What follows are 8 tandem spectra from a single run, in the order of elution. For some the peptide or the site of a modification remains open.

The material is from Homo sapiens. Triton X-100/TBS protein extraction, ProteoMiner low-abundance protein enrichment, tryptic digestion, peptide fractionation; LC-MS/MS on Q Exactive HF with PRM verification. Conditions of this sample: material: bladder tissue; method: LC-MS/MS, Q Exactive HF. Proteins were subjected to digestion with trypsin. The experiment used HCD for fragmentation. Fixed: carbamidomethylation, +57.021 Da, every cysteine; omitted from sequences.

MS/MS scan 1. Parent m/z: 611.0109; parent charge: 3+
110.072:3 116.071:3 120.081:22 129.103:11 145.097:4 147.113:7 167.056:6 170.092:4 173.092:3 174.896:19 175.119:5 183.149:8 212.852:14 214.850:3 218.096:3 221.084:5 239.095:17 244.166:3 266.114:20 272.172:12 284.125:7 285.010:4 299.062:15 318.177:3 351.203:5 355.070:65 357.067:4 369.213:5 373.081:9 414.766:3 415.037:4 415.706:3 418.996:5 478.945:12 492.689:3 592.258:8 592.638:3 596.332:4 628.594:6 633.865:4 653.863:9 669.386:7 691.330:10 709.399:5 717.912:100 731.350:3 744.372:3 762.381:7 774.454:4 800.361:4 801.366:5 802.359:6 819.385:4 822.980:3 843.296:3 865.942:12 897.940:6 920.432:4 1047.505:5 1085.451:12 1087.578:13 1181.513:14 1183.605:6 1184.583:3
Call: EGPLPAARPAGATLERPK
Est. probability: 0.90
Precursor error: -0.2 ppm | Organism: Homo sapiens | Measured neutral mass: 1830.011 Da | Residues whose order the peaks leave open: E1-G2, A7-R16
Peak annotations: 129.10 = y1-18 | 147.11 = y1 | 244.17 = y2 | 266.11 = b3-18 | 284.13 = b3 | 633.87 = y12^2+ | 669.39 = y13^2+ | 709.40 = y14-17^2+ | 717.91 = y14^2+ | 774.45 = y15^2+ | 822.98 = y16^2+

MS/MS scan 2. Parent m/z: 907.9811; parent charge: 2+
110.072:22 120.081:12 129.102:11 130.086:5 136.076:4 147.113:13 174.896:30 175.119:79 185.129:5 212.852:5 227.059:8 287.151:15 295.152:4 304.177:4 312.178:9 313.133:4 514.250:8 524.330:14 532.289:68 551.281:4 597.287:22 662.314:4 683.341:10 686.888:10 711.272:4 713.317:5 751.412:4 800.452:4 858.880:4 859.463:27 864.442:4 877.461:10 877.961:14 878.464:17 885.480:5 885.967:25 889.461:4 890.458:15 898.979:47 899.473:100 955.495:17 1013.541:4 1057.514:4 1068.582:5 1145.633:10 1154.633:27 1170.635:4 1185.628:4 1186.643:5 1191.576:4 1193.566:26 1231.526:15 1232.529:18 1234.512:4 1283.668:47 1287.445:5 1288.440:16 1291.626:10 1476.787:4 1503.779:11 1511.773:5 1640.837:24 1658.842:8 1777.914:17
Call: FRLDNTLGGTSEVIHR
Est. probability: 0.90
Precursor error: +2.3 ppm | Organism: Homo sapiens | Measured neutral mass: 1813.948 Da | Residues whose order the peaks leave open: F1-R2, L3-D4, N5-T6, G8-E12, V13-I14
Peak annotations: 110.07 = imm H | 120.08 = imm F | 175.12 = y1 | 287.15 = b2-17 | 295.15 = y2-17 | 304.18 = b2 | 312.18 = y2 | 524.33 = y4 | 532.29 = b4 | 898.98 = precursor-18^2+ | 899.47 = precursor-17^2+ | 955.50 = y9 | 1068.58 = y10 | 1283.67 = y12 | 1291.63 = b12 | 1503.78 = b14 | 1511.77 = y14 | 1640.84 = b15

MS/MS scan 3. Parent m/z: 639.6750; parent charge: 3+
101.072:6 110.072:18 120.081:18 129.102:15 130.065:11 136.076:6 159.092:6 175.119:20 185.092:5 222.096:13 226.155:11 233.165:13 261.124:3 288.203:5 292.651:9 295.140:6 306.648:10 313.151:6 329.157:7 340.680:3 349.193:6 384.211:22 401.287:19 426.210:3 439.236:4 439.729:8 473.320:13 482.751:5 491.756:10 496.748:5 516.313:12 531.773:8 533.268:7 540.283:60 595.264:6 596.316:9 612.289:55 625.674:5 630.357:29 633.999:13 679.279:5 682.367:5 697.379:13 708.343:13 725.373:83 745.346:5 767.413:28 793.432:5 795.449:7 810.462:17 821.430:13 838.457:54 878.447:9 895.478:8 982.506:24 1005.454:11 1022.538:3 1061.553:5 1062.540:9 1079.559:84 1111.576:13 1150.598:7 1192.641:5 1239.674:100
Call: (carb)-REPWLLPSQHNDIIR
Est. probability: 0.99
Precursor error: +0.8 ppm | Organism: Homo sapiens | Measured neutral mass: 1916.003 Da | Residues whose order the peaks leave open: R1-E2
Peak annotations: 101.07 = imm Q | 110.07 = imm H | 159.09 = imm W | 175.12 = y1 | 185.09 = int PS | 288.20 = y2 | 295.14 = int PSQ-18 | 306.65 = b4^2+ | 313.15 = int PSQ | 329.16 = b2 | 384.21 = y6^2+ | 401.29 = y3 | 426.21 = b3 | 439.24 = y7-18^2+ | 439.73 = y7-17^2+ | 482.75 = y8-18^2+ | 491.76 = y8^2+ | 516.31 = y4 | 531.77 = y9-17^2+ | 540.28 = y9^2+ | 595.26 = b4-17 | 612.29 = b4 | 630.36 = y5 | 634.00 = precursor-17^3+ | 679.28 = int PSQHND | 697.38 = a5 | 708.34 = b5-17 | 725.37 = b5 | 767.41 = y6 | 810.46 = a6 | 821.43 = b6-17 | 838.46 = b6 | 878.45 = y7-17 | 895.48 = y7 | 982.51 = y8 | 1022.54 = b8 | 1061.55 = y9-18 | 1062.54 = y9-17 | 1079.56 = y9 | 1150.60 = b9 | 1192.64 = y10

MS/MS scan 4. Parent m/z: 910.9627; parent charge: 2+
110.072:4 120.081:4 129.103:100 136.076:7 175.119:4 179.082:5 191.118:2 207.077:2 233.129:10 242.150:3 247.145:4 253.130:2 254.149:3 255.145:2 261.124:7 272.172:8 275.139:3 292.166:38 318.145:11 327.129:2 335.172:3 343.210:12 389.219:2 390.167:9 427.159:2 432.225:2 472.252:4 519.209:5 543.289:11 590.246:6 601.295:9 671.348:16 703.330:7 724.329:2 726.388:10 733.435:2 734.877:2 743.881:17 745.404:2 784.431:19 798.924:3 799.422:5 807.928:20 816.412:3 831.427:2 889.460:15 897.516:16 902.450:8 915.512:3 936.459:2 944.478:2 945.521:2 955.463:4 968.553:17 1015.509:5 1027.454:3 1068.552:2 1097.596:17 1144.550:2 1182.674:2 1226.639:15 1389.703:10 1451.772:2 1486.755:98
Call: (carb)-YKPYEEALLQAEAPR
Est. probability: 0.99
Precursor error: +0.2 ppm | Organism: Homo sapiens | Measured neutral mass: 1819.911 Da | Residues whose order the peaks leave open: none
Peak annotations: 136.08 = imm Y | 175.12 = y1 | 179.08 = a1 | 207.08 = b1 | 233.13 = int PY-28 | 255.15 = y2-17 | 261.12 = int PY | 272.17 = y2 | 318.15 = b2-17 | 335.17 = b2 | 343.21 = y3 | 389.22 = int KPY | 390.17 = int PYE | 432.23 = b3 | 472.25 = y4 | 519.21 = int PYEE | 543.29 = y5 | 590.25 = int PYEEA | 671.35 = y6 | 703.33 = int PYEEAL | 724.33 = b5 | 734.88 = y13-18^2+ | 743.88 = y13^2+ | 784.43 = y7 | 798.92 = y14-18^2+ | 799.42 = y14-17^2+ | 807.93 = y14^2+ | 897.52 = y8 | 902.45 = precursor-17^2+ | 968.55 = y9 | 1097.60 = y10 | 1226.64 = y11 | 1389.70 = y12 | 1486.76 = y13
Likely also present: LAGLLQHPDPIVINHVISVDPNDQK, 3+, precursor 911.50. Ions: 242.15 = b3 | 601.30 = y5 | 733.44 = b7 | 945.52 = b9 | 1015.51 = y9

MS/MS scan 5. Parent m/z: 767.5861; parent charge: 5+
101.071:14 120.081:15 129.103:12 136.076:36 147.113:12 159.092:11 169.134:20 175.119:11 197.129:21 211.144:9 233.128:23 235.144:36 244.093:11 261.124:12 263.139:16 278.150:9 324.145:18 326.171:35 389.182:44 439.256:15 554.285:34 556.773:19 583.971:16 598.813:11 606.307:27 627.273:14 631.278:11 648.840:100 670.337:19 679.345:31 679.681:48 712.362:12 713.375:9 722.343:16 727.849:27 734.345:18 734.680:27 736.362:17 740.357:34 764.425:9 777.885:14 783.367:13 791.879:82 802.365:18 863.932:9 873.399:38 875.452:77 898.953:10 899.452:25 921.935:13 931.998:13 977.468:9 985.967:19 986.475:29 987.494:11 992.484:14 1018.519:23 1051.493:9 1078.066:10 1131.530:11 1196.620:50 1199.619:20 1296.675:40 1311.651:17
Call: WHNLPAHQGAVQDQPYQLPVEIDPLIASNTGMHR with an M+1 precursor
Est. probability: 0.90
Organism: Homo sapiens | Measured neutral mass: 3832.894 Da (M+1 peak) | Residues whose order the peaks leave open: W1-H2, N3-A10, P15-Y16, P19-I22, P24-L25, S28-H33
Peak annotations: 101.07 = imm Q | 136.08 = imm Y | 159.09 = imm W | 169.13 = int PV-28 | 175.12 = y1 | 197.13 = int PV | 211.14 = int LP | 233.13 = int PY-28 | 244.09 = int QD | 261.12 = int PY | 324.15 = b2 | 326.17 = int PVE | 389.18 = int QPY | 439.26 = int LPVE | 554.29 = int PVEID | 556.77 = b10^2+ | 583.97 = y16^3+ | 598.81 = y11^2+ | 606.31 = b11^2+ | 670.34 = b12^2+ | 727.85 = b13^2+ | 783.37 = b14-17^2+ | 791.88 = b14^2+ | 802.37 = y7 | 873.40 = y8 | 875.45 = y16^2+ | 921.94 = b16^2+ | 932.00 = y17^2+ | 985.97 = b17^2+ | 986.48 = y9 | 1196.62 = y11 | 1311.65 = y12

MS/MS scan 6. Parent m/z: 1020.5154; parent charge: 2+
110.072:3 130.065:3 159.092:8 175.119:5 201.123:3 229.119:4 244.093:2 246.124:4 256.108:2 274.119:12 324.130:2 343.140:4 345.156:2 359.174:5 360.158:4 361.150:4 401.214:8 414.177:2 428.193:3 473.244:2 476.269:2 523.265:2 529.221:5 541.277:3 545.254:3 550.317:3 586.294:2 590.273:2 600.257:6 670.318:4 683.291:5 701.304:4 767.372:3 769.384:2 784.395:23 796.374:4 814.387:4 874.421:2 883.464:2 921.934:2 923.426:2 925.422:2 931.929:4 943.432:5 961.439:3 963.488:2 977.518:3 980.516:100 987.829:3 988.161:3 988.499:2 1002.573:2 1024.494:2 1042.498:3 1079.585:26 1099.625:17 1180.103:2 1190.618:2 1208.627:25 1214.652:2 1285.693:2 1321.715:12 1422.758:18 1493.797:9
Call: SWSWATLEVPVPTGQPER
Est. probability: 0.99
Precursor error: +2.5 ppm | Organism: Homo sapiens | Measured neutral mass: 2039.016 Da | Residues whose order the peaks leave open: S1-W2, P12-T13, G14-Q15, P16-E17
Peak annotations: 159.09 = imm W | 175.12 = y1 | 201.12 = int EV-28 | 229.12 = int EV | 246.12 = a2 | 256.11 = b2-18 | 274.12 = b2 | 343.14 = b3-18 | 345.16 = int SWA | 359.17 = int WAT | 361.15 = b3 | 401.21 = y3 | 529.22 = b4-18 | 586.29 = y5 | 600.26 = b5-18 | 670.32 = y6-17 | 701.30 = b6-18 | 767.37 = y7-17 | 784.40 = y7 | 814.39 = b7-18 | 883.46 = y8 | 943.43 = b8-18 | 961.44 = b8 | 963.49 = y9-17 | 980.52 = y9 | 1042.50 = b9-18 | 1079.59 = y10 | 1190.62 = y11-18 | 1208.63 = y11 | 1321.72 = y12 | 1422.76 = y13 | 1493.80 = y14

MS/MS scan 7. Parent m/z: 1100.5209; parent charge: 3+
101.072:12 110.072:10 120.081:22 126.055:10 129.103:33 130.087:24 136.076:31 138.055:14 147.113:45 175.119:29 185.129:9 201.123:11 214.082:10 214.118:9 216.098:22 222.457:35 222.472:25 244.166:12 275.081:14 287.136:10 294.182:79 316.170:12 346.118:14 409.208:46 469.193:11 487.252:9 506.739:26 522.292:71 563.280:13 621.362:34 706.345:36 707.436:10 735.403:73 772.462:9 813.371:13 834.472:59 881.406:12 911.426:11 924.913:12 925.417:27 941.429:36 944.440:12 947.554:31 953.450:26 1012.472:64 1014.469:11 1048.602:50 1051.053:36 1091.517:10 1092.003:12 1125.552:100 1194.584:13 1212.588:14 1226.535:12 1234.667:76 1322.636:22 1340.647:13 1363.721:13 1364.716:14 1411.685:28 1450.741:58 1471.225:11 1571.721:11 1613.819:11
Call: LAMLSHCQALSQACNYSEGETIVNVLDFK with an M+1 precursor
Est. probability: 0.70
Close rivals: LAMLSHCQALSQACN(deam)YSEGETIVNVLDFK (confidence 0.15)
Deamidation and a 13C precursor both add about 1 Da.
Organism: Homo sapiens | Measured neutral mass: 3298.541 Da (M+1 peak)
Peak annotations (best match): 101.07 = imm Q | 110.07 = imm H | 120.08 = imm F | 129.10 = y1-18 | 130.09 = y1-17 | 136.08 = imm Y | 147.11 = y1 | 185.13 = b2 | 201.12 = int LS | 214.12 = int VN | 216.10 = int SQ | 275.08 = int CN | 287.14 = int SQA | 294.18 = y2 | 316.17 = b3 | 346.12 = int ACN | 409.21 = y3 | 506.74 = b9^2+ | 522.29 = y4 | 563.28 = b10^2+ | 621.36 = y5 | 706.35 = b13^2+ | 735.40 = y6 | 813.37 = b7 | 834.47 = y7 | 924.91 = b16^2+ | 925.42 = b16^2+ M+1 | 941.43 = b8 | 944.44 = y16^2+ | 947.55 = y8 | 1012.47 = b9 | 1048.60 = y9 | 1125.55 = b10 | 1194.58 = b11-18 | 1212.59 = b11 | 1234.67 = y11 | 1322.64 = b12-18 | 1340.65 = b12 | 1363.72 = y12 | 1364.72 = y12 M+1 | 1411.69 = b13 | 1450.74 = y13 | 1571.72 = b14 | 1613.82 = y14

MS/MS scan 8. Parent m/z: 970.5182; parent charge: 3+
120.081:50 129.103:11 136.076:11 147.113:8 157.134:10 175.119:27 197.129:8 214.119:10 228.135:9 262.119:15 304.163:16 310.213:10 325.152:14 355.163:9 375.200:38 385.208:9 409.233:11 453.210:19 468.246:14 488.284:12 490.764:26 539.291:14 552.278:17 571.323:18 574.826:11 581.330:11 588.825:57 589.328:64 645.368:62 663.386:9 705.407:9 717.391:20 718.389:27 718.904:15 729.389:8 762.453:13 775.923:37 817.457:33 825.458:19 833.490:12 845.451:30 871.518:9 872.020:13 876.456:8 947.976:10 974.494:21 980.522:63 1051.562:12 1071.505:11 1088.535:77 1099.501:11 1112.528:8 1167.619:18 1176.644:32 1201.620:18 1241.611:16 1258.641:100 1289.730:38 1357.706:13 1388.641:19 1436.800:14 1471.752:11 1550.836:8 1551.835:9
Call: (ac)-EGQLLHVYPVLFNVGINEQQTLAER
Est. probability: 0.90
Precursor error: +8.4 ppm | Organism: Homo sapiens | Measured neutral mass: 2908.533 Da | Residues whose order the peaks leave open: E1-F12
Peak annotations: 120.08 = imm F | 136.08 = imm Y | 175.12 = y1 | 197.13 = int PV | 214.12 = int NV | 228.14 = int IN | 262.12 = int FN | 304.16 = y2 | 310.21 = int PVL | 375.20 = y3 | 488.28 = y4 | 571.32 = y5-18 | 589.33 = y5 | 717.39 = y6 | 845.45 = y7 | 974.49 = y8 | 1071.51 = y9-17 | 1088.54 = y9 | 1201.62 = y10 | 1241.61 = y11-17 | 1258.64 = y11 | 1357.71 = y12 | 1471.75 = y13